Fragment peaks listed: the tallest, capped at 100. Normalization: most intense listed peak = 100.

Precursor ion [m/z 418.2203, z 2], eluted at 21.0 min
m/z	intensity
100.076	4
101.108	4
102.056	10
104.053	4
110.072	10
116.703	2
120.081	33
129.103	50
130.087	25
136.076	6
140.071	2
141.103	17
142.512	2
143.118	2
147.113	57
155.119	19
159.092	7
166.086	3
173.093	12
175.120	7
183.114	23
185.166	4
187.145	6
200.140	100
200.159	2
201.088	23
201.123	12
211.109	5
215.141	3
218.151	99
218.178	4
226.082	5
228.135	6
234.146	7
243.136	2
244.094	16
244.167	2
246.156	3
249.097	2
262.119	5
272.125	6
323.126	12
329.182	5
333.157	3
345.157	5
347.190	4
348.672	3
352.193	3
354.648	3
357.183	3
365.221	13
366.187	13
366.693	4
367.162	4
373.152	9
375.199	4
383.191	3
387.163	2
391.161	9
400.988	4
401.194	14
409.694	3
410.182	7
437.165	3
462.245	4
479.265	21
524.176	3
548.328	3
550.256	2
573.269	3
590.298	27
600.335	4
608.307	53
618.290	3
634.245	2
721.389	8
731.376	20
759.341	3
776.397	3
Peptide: NIENFAK
Confidence in the match: almost certain, 99%
Mods: none
Chemical formula: C37H58N10O12
Error: +3.0 ppm
Explained intensity: 65%
Bond coverage: 6 of 6
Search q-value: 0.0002
From protein: Homoaconitase, mitochondrial (LYS4, P49367)
Residues: 102-108
Observed mass: 834.426 Da
Fragment matches: y1 147.113; y2 218.151; y3 365.221; y4 479.265; y5 608.307; y6 721.389; b2 228.135; b3 357.183; b5 618.290; y1-H2O 129.103; y1-NH3 130.087; y2-NH3 201.123; y5-H2O 590.298; y6-H2O^2 352.193; b2-NH3 211.109; a2 200.140; a3 329.182; int IE-CO 215.141; int EN-H2O 226.082; int IE 243.136; int EN 244.094; int NF 262.119; int NFA 333.157; int ENF-H2O 373.152; int ENF 391.161; imm. K 101.108; imm. E 102.056; imm. F 120.081

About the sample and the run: The biological material was derived from Saccharomyces cerevisiae. Sample conditions: material: mitochondria; genotype: fmp40 deletion; method: Orbitrap Exploris 480, DDA positive mode. Protease used: trypsin. Which fragmentation method? HCD.